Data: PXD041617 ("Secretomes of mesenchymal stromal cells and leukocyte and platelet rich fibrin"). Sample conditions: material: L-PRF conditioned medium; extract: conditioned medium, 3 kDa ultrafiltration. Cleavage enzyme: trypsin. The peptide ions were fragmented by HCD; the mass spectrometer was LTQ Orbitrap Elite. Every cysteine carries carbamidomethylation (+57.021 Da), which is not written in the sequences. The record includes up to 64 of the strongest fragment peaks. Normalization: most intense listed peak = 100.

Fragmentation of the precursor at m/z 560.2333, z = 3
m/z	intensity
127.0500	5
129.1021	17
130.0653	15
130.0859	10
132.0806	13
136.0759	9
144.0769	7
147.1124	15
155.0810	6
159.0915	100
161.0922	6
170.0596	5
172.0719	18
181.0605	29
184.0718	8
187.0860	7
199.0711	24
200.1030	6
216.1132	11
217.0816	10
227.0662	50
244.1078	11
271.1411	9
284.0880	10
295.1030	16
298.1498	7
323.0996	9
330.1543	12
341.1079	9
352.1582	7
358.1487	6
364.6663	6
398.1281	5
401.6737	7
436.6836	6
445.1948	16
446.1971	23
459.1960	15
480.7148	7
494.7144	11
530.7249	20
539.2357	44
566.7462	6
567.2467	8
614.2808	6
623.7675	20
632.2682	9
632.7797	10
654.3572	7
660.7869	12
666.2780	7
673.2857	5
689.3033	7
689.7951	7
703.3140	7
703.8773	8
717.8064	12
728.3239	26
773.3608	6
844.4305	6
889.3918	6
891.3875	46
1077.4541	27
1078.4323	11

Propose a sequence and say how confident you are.
EDGGGWWYNRCHAA - firm

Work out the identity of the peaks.
161.0922 y2; 298.1498 y3; 614.2808 y5; 728.3239 y6; 364.6663 y6 2+; 891.3875 y7; 446.1971 y7 2+; 539.2357 y8 2+; 660.7869 y10 2+; 689.3033 y11 2+; 717.8064 y12 2+; 530.7249 y8-NH3 2+; 623.7675 y9-NH3 2+; 227.0662 b2-H2O; 284.0880 b3-H2O; 341.1079 b4-H2O; 398.1281 b5-H2O; 217.0816 a2; 172.0719 int GGG; 216.1132 int GW-CO; 244.1078 int GW; 358.1487 int GGGW; 136.0759 Y immonium; 159.0915 W immonium

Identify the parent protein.
Fibrinogen beta chain (FGB, P02675), residues 427 to 440.

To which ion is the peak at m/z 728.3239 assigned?
mz=728.3239; ion=y6; description=the last 6 residues (NRCHAA), charge 1+